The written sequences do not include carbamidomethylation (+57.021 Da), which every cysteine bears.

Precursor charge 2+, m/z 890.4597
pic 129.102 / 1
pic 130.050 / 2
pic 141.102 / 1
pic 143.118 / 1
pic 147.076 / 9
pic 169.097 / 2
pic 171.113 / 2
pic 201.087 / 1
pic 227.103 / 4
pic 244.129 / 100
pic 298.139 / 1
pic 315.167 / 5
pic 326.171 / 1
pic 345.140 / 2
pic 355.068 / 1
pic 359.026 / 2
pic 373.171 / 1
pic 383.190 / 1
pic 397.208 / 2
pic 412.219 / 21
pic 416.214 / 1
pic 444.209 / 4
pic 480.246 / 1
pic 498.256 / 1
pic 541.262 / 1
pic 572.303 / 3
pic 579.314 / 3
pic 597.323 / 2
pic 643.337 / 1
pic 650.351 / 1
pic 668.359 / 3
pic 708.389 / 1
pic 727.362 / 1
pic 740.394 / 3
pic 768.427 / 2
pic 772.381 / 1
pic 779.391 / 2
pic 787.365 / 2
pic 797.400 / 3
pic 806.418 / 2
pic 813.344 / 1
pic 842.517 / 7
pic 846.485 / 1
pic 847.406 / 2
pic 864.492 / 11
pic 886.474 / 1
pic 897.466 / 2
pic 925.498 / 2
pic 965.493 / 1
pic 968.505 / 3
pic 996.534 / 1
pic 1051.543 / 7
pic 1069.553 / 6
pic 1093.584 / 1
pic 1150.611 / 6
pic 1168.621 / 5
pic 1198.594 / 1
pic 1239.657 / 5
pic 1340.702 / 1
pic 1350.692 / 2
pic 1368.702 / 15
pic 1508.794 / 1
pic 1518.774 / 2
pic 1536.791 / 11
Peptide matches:
* AVSDAKPVEATVAEPAPQ: near certain, 99%
Mods: none; Molecular formula: C77H126N20O28; Theoretical neutral mass: 1778.9050 Da; Mass error: -0.1 ppm; Matched intensity: 79%; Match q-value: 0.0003; Protein's organism: Nitrososphaera viennensis; Order not shown by the fragments: A1-V2, S3-D4, P7-V8
Peak identities:
pic 129.102 / 1 = ?
pic 130.050 / 2 = y1-NH3
pic 141.102 / 1 = int(PA-CO)
pic 143.118 / 1 = a2
pic 147.076 / 9 = y1
pic 169.097 / 2 = int(PA)
pic 171.113 / 2 = b2
pic 201.087 / 1 = int(EA)
pic 227.103 / 4 = y2-NH3
pic 244.129 / 100 = y2
pic 298.139 / 1 = y3-NH3
pic 315.167 / 5 = y3
pic 326.171 / 1 = int(PVE)
pic 345.140 / 2 = ?
pic 355.068 / 1 = ?
pic 359.026 / 2 = ?
pic 373.171 / 1 = b4
pic 383.190 / 1 = ?
pic 397.208 / 2 = int(PVEA)
pic 412.219 / 21 = y4
pic 416.214 / 1 = a5
pic 444.209 / 4 = b5
pic 480.246 / 1 = ?
pic 498.256 / 1 = int(PVEAT)
pic 541.262 / 1 = y5
pic 572.303 / 3 = b6
pic 579.314 / 3 = ?
pic 597.323 / 2 = int(PVEATV)
pic 643.337 / 1 = ?
pic 650.351 / 1 = ?
pic 668.359 / 3 = ?
pic 708.389 / 1 = ?
pic 727.362 / 1 = ?
pic 740.394 / 3 = ?
pic 768.427 / 2 = b8
pic 772.381 / 1 = ?
pic 779.391 / 2 = ?
pic 787.365 / 2 = ?
pic 797.400 / 3 = ?
pic 806.418 / 2 = ?
pic 813.344 / 1 = ?
pic 842.517 / 7 = ?
pic 846.485 / 1 = ?
pic 847.406 / 2 = ?
pic 864.492 / 11 = ?
pic 886.474 / 1 = ?
pic 897.466 / 2 = b9
pic 925.498 / 2 = ?
pic 965.493 / 1 = ?
pic 968.505 / 3 = b10
pic 996.534 / 1 = ?
pic 1051.543 / 7 = b11-H2O
pic 1069.553 / 6 = b11
pic 1093.584 / 1 = ?
pic 1150.611 / 6 = b12-H2O
pic 1168.621 / 5 = b12
pic 1198.594 / 1 = ?
pic 1239.657 / 5 = b13
pic 1340.702 / 1 = a14
pic 1350.692 / 2 = b14-H2O
pic 1368.702 / 15 = b14
pic 1508.794 / 1 = a16
pic 1518.774 / 2 = b16-H2O
pic 1536.791 / 11 = b16

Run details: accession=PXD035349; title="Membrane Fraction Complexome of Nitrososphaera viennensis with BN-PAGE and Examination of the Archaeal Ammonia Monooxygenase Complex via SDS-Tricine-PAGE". The sample derives from Nitrososphaera viennensis EN76. Conditions of this sample: strain: EN76; material: membrane fraction; medium: freshwater medium with ammonium chloride and pyruvate; setting: continuous bioreactor culture; extract: n-dodecyl-beta-D-maltoside solubilised membrane proteins, gel bands. Cleavage enzyme: trypsin. Instrument = Q Exactive HF. Fragment m/z values are singly charged equivalents where a charge could be assigned, and as recorded otherwise.